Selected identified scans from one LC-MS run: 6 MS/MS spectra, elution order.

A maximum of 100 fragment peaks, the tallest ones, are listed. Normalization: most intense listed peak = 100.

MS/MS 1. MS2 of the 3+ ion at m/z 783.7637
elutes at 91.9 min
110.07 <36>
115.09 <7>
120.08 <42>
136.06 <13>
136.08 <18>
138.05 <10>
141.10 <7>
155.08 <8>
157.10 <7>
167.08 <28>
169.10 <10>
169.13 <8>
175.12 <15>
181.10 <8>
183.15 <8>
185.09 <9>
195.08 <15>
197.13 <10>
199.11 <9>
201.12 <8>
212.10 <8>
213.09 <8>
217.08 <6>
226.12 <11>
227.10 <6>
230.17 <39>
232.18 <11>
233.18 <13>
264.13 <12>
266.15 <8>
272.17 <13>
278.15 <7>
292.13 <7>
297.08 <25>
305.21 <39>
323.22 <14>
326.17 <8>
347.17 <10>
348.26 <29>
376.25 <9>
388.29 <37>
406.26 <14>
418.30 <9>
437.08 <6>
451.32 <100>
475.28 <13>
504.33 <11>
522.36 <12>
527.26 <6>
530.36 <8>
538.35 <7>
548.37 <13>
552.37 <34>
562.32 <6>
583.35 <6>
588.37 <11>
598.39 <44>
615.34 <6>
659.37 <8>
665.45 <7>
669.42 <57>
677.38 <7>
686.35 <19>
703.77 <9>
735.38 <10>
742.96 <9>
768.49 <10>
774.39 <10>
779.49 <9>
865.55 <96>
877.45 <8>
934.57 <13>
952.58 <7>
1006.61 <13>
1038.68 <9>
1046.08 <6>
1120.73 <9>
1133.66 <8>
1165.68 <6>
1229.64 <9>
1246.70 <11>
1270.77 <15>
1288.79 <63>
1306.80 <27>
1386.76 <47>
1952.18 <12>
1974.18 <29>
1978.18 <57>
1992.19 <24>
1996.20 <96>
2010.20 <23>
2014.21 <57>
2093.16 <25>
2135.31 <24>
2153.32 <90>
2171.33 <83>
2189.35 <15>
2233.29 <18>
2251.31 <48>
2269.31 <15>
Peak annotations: 451.32 [y_1 +K[TMTpro]], 598.39 [y_2 +F], 669.42 [y_3 +A], 768.49 [y_4 +V], 865.55 [y_5 +P], 406.26 [b_1 +[TMTpro]-T], 686.35 [b_3 +S[Phospho]L], 1246.70 [b_5 +K[TMTpro]Q], 659.37 [b_6 2+ +A], 934.57 [y_6-H3PO4], 1133.66 [y_8-H3PO4], 475.28 [b_2-H3PO4], 588.37 [b_3-H3PO4], 615.34 [b_5-NH3 2+], 1386.76 [b_7-H3PO4], 120.08 [Imm-F], 305.21 [whole tag]
Potential peptides:
* [TMTpro]-TS[Phospho]LK[TMTpro]QAS[Phospho]PVAFK[TMTpro] (secure)
Modifications: a TMTpro tag on the N-terminus, phosphorylation on S2, a TMTpro tag on K4, phosphorylation on S7 and a TMTpro tag on K12 | Elemental formula: C82[13C]21H174N18[15N]6O32P2 | Calculated monoisotopic mass: 2348.2728 Da | Error: -1.5 ppm | Share of listed intensity explained: 27% | Protein match: Neuropeptide Y receptor type 1 (Npy1r, P21555) | Position in protein: 361-372

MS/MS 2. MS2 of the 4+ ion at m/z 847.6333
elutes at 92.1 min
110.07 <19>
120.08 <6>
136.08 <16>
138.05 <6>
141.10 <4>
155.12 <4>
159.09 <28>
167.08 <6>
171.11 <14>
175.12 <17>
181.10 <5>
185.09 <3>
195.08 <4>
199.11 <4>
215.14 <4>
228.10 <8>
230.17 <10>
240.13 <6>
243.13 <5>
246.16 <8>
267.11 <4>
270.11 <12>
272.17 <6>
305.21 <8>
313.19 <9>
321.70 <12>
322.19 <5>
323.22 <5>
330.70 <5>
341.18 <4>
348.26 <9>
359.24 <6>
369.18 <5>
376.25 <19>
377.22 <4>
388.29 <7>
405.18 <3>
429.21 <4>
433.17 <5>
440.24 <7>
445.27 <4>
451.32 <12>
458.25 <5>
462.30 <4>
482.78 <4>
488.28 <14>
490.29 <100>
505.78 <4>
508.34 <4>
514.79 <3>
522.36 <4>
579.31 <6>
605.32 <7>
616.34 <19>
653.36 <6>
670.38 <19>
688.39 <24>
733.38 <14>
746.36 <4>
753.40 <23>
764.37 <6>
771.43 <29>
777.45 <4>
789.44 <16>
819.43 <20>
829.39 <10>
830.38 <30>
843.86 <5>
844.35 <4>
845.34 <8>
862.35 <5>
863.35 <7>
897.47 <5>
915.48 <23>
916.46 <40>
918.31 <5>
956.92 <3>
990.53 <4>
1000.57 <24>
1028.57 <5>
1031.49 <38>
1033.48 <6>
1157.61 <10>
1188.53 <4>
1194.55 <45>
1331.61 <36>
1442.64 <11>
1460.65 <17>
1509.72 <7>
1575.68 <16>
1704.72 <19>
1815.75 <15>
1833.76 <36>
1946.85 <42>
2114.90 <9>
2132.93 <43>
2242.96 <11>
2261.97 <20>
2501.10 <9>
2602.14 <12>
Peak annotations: 175.12 [y_1 +R], 246.16 [y_2 +A], 359.24 [y_3 +I], 488.28 [y_4 +E], 616.34 [y_5 +Q], 753.40 [y_6 +H], 916.46 [y_7 +Y], 1031.49 [y_8 +D], 1194.55 [y_9 +Y], 1331.61 [y_10 +H], 1460.65 [y_11 +E], 1575.68 [y_12 +D], 1704.72 [y_13 +E], 1833.76 [y_14 +E], 1946.85 [y_15 +L], 2132.93 [y_16 +W], 2261.97 [y_17 +E], 376.25 [b_1 +[TMTpro]-A], 490.29 [b_2 +N], 688.39 [b_4 +PT], 789.44 [b_5 +T], 1442.64 [y_11-H2O], 843.86 [y_13-H2O 2+], 844.35 [y_13-NH3 2+], 1815.75 [y_14-H2O], 2501.10 [y_20-H3PO4], 2602.14 [y_21-H3PO4], 670.38 [b_4-H2O], 771.43 [b_5-H2O], 915.48 [b_7-H3PO4], 1028.57 [b_8-H3PO4], 1157.61 [b_9-H3PO4], 348.26 [a_1], 462.30 [a_2], 171.11 [internal PT-CO], 181.10 [internal PT-H2O], 199.11 [internal PT], 215.14 [internal LE-CO], 243.13 [internal LE], 267.11 [internal EH], 429.21 [internal LEW], 110.07 [Imm-H], 136.08 [Imm-Y], 159.09 [Imm-W], 305.21 [whole tag]
Potential peptides:
* [TMTpro]-ANPTTGS[Phospho]LEWLEEDEHYDYHQEIAR (secure)
Modifications: a TMTpro tag on the N-terminus and phosphorylation on S7 | Elemental formula: C139[13C]7H213N36[15N]2O53P | Calculated monoisotopic mass: 3386.5053 Da | Error: -0.4 ppm | Share of listed intensity explained: 69% | Protein match: Protein arginine N-methyltransferase 7 (Prmt7, Q5U4E8) | Position in protein: 8-32

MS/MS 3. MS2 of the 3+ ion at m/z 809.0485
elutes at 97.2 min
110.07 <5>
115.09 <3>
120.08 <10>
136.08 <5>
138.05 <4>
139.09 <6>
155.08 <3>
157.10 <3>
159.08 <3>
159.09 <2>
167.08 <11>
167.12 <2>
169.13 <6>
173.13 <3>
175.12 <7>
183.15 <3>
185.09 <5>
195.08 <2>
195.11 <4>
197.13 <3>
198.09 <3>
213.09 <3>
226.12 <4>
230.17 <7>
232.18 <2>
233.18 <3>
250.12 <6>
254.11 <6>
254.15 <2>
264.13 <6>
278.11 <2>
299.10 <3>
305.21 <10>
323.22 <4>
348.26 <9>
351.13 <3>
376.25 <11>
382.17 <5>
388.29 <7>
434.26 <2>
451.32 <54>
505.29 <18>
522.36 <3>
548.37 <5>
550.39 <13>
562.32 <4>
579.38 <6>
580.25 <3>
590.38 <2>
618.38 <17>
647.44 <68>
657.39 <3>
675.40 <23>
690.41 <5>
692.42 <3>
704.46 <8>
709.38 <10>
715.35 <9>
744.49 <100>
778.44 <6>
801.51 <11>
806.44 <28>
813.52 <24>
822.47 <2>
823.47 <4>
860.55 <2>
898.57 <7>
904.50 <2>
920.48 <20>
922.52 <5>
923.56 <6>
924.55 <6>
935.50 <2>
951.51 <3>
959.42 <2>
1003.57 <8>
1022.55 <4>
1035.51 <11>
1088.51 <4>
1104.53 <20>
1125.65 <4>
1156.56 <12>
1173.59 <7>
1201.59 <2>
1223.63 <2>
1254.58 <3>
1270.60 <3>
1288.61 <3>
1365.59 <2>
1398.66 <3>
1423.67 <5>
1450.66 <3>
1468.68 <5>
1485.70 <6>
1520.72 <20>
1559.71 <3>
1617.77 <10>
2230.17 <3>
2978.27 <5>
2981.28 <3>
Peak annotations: 451.32 [y_1 +K[TMTpro]], 550.39 [y_2 +V], 647.44 [y_3 +P], 744.49 [y_4 +P], 1223.63 [y_8], 376.25 [b_1 +[TMTpro]-A], 505.29 [b_2 +E], 618.38 [b_3 +L], 675.40 [b_4 +G], 806.44 [b_5 +M], 920.48 [b_6 +N], 1035.51 [b_7 +D], 813.52 [y_5-H3PO4], 1125.65 [y_8-H3PO4], 657.39 [b_4-H2O], 1104.53 [b_8-H3PO4], 1201.59 [b_9-H3PO4], 1288.61 [b_10-H3PO4], 348.26 [a_1], 590.38 [a_3], 778.44 [a_5], 157.10 [internal PS-CO], 167.08 [internal PS-H2O], 167.12 [internal PP-CO], 169.13 [internal PV-CO], 185.09 [internal PS], 195.11 [internal PP], 197.13 [internal PV], 305.21 [whole tag]
Potential peptides:
* [TMTpro]-AELGMNDS[Phospho]PSQS[Phospho]PPVK[TMTpro] (secure)
Modifications: a TMTpro tag on the N-terminus, phosphorylation on S8, phosphorylation on S12 and a TMTpro tag on K16 | Elemental formula: C85[13C]14H165N21[15N]4O38P2S | Calculated monoisotopic mass: 2424.1294 Da | Error: -2.4 ppm | Share of listed intensity explained: 59% | Protein match: Propionate--CoA ligase (Acss2, A0A8I6GJ11) | Position in protein: 270-285

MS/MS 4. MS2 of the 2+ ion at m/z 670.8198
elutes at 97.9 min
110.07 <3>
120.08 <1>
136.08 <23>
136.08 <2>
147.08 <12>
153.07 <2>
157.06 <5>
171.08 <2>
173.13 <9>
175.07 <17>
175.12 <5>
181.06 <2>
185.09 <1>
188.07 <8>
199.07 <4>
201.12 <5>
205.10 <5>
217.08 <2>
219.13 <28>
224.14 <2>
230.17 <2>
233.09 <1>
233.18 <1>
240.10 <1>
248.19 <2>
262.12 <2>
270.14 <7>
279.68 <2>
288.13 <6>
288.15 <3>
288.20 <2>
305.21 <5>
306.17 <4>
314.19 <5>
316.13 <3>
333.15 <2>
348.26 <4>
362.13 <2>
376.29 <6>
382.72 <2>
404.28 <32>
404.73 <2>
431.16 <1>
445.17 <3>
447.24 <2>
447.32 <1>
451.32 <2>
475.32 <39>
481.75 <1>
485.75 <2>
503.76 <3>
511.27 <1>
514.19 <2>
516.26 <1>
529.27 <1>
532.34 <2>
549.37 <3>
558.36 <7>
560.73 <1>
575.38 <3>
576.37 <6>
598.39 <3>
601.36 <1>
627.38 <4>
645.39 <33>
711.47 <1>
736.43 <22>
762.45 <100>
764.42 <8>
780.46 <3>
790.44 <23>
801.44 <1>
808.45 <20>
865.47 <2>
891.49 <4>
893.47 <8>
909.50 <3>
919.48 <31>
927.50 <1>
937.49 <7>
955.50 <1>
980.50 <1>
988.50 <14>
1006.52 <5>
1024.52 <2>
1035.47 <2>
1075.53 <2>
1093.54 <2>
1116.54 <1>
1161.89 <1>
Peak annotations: 219.13 [y_2 +SL], 306.17 [y_3 +S], 404.28 [b_1 +[TMTpro]-V], 475.32 [b_2 +A], 576.37 [b_3 +T], 1035.47 [b_6 +S[Phospho]YE], 201.12 [y_2-H2O], 288.15 [y_3-H2O], 558.36 [b_3-H2O], 645.39 [b_4-H3PO4], 808.45 [b_5-H3PO4], 937.49 [b_6-H3PO4], 1024.52 [b_7-H3PO4], 376.29 [a_1], 447.32 [a_2], 136.08 [Imm-Y], 305.21 [whole tag]
Potential peptides:
* [TMTpro]-VATS[Phospho]YESSL (probable)
Modifications: a TMTpro tag on the N-terminus and phosphorylation on S4 | Elemental formula: C49[13C]7H91N10[15N]2O23P | Calculated monoisotopic mass: 1339.6233 Da | Error: +1.3 ppm | Share of listed intensity explained: 36% | Protein match: BR serine/threonine kinase 2 (Brsk2, A0A8I6ABA6) | Position in protein: 789-797

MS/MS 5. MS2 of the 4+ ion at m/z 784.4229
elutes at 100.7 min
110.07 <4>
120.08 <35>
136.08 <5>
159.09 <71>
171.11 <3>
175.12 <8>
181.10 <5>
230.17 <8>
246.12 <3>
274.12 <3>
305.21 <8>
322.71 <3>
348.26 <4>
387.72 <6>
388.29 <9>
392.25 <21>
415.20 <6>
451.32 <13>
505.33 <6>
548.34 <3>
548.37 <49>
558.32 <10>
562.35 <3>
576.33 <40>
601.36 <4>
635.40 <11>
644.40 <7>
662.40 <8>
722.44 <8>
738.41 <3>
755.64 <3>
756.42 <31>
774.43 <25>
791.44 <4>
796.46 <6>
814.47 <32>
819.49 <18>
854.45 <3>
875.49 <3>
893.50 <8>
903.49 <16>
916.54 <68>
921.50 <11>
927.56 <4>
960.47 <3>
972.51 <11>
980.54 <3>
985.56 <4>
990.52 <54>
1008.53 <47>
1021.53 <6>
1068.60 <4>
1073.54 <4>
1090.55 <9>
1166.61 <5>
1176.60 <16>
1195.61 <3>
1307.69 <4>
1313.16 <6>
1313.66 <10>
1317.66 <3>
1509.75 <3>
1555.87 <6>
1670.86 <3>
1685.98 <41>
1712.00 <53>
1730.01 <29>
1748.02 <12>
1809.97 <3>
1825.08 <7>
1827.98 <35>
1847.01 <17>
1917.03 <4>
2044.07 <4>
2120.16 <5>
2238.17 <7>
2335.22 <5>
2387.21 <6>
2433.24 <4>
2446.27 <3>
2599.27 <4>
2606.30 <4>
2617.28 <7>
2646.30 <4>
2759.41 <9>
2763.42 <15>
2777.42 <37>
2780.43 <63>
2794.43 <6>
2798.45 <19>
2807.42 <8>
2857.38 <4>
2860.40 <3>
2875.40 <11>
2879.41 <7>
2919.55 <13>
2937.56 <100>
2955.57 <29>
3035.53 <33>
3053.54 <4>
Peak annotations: 451.32 [y_1 +K[TMTpro]], 548.37 [y_2 +P], 635.40 [y_3 +S], 722.44 [y_4 +S], 819.49 [y_5 +P], 916.54 [y_6 +P], 1827.98 [y_11], 392.25 [b_1 +[TMTpro]-S], 576.33 [b_3 +PS], 774.43 [b_5 +PT], 921.50 [b_6 +F], 1008.53 [b_7 +S], 1307.69 [b_9 +WL], 985.56 [y_7-H3PO4], 1730.01 [y_11-H3PO4], 1809.97 [y_11-H2O], 558.32 [b_3-H2O], 756.42 [b_5-H2O], 903.49 [b_6-H2O], 990.52 [b_7-H2O], 1176.60 [b_8-H2O], 548.34 [a_3], 893.50 [a_6], 980.54 [a_7], 246.12 [internal SW-CO], 274.12 [internal SW], 644.40 [internal PNK[TMTpro]], 120.08 [Imm-F], 159.09 [Imm-W], 305.21 [whole tag]
Potential peptides:
* [TMTpro]-SPSPTFSWLPNK[TMTpro]TS[Phospho]PPSSPK[TMTpro] (probable)
Modifications: a TMTpro tag on the N-terminus, a TMTpro tag on K12, phosphorylation on S14 and a TMTpro tag on K20 | Elemental formula: C122[13C]21H224N27[15N]6O42P | Calculated monoisotopic mass: 3133.6671 Da | Error: -1.5 ppm | Share of listed intensity explained: 46%

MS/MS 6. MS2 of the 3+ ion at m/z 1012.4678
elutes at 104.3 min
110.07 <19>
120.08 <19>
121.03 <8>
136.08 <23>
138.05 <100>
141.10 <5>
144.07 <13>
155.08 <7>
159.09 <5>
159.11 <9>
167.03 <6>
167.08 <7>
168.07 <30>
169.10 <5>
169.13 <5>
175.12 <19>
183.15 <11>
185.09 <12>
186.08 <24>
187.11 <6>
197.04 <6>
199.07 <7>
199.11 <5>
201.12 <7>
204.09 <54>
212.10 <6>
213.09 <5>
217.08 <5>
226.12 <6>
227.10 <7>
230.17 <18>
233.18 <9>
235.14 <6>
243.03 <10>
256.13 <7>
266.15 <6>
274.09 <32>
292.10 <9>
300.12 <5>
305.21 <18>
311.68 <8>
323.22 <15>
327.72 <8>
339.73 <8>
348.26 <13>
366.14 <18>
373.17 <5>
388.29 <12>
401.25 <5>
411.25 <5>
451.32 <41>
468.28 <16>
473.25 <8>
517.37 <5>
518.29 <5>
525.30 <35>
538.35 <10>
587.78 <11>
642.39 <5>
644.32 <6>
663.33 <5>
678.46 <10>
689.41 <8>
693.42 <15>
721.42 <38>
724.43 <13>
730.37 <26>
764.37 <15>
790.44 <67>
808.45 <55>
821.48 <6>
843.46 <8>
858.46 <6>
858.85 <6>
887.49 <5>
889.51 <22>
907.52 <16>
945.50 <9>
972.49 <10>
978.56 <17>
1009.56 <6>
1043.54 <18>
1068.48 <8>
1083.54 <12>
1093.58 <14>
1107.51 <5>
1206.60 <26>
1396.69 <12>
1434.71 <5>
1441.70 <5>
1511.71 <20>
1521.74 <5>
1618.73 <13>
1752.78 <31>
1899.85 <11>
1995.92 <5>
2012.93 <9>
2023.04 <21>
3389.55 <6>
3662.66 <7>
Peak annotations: 175.12 [y_1 +R], 518.29 [y_4 +ETL], 730.37 [y_6 +PD], 843.46 [y_7 +I], 972.49 [y_8 +E], 1043.54 [y_9 +A], 1206.60 [y_10 +Y], 1434.71 [y_12 +DI], 1521.74 [y_13 +S], 642.39 [b_3 +[TMTpro]-SHL], 858.46 [b_5 +SE], 945.50 [b_6 +S], 473.25 [b_6 2+], 858.85 [b_12 2+], 587.78 [b_8-H3PO4 2+], 644.32 [b_9-H3PO4 2+], 1618.73 [b_12-H3PO4], 110.07 [Imm-H], 136.08 [Imm-Y], 305.21 [whole tag]
Potential peptides:
* [TMTpro]-SHLSESC[Carbamidomethyl]S[Phospho]IESDIYAEIPDETLR (secure)
Modifications: a TMTpro tag on the N-terminus, carbamidomethylation on C7 and phosphorylation on S8 | Elemental formula: C119[13C]7H201N30[15N]2O50PS | Calculated monoisotopic mass: 3034.3803 Da | Error: +0.4 ppm | Share of listed intensity explained: 18% | Protein match: Protein-tyrosine kinase 2-beta (Ptk2b, P70600) | Position in protein: 389-411

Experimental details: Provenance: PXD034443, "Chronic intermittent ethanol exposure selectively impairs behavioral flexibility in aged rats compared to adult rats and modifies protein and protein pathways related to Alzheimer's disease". Species sampled: Rattus norvegicus. Sample conditions: material: hippocampus; time: aged (70 weeks old at start); extract: phosphopeptide enrichment; tmt mix: ethanol gavage and water gavage rats; fraction: 4. Proteins were cut into peptides with trypsin. Mass spectrometer used: Q Exactive HF.